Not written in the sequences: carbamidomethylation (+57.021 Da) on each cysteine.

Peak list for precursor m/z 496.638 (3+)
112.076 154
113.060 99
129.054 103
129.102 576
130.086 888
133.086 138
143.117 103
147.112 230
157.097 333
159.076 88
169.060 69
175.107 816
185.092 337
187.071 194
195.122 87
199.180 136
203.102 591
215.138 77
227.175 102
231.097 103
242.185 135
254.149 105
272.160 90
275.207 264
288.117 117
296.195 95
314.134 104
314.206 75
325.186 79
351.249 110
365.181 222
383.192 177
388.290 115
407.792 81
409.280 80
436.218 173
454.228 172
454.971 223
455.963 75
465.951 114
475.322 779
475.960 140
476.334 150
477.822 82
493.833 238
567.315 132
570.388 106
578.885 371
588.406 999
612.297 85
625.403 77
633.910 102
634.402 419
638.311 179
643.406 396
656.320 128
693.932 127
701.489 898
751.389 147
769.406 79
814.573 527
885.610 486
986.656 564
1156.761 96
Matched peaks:
- 147.112: y1+ +K
- 275.207: y2+ +K
- 388.290: y3+ +L
- 475.322: y4+ +S
- 588.406: y5+ +L
- 701.489: y6+ +L
- 351.249: y6++
- 814.573: y7+ +L
- 407.792: y7++
- 885.610: y8+ +A
- 986.656: y9+ +T
- 493.833: y9++
- 1156.761: y11+ +GL
- 578.885: y11++
- 643.406: y12++ +Q(deam)
- 693.932: y13++ +T
- 203.102: b2+ +TT
- 129.102: y1-H2O+
- 130.086: y1-NH3+
- 634.402: y12-H2O++
- 185.092: b2-H2O+
- 314.134: b3-H2O+
- 656.320: b7-H2O+
- 769.406: b8-H2O+
- 175.107: a2+
- 159.076: internal Q(deam)G-CO
- 187.071: internal Q(deam)G
- 199.180: internal LL-CO
- 215.138: internal LT
- 227.175: internal LL
- 231.097: internal TQ(deam)
- 242.185: internal LK
- 254.149: internal GLT-H2O
- 272.160: internal GLT
- 288.117: internal TQ(deam)G
- 296.195: internal LLS-H2O
- 314.206: internal LLS
Candidate: TTQ(deam)GLTALLLSLKK
Estimated probability: 99%
PTMs: deamidation on Q3
Molecular formula: C67H122N16O21
Calculated monoisotopic mass: 1486.8970 Da
Matched intensity: 76%
From protein: Vacuolar protein sorting-associated protein 45 (VPS45, Q9NRW7)
Location: 158-171
Taxon: Homo sapiens
Precursor neutral mass: 1486.892 Da
Order taken from the database: G4-L5

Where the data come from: The specimen is from Homo sapiens. The digest was prepared with trypsin. The method of fragmentation was HCD.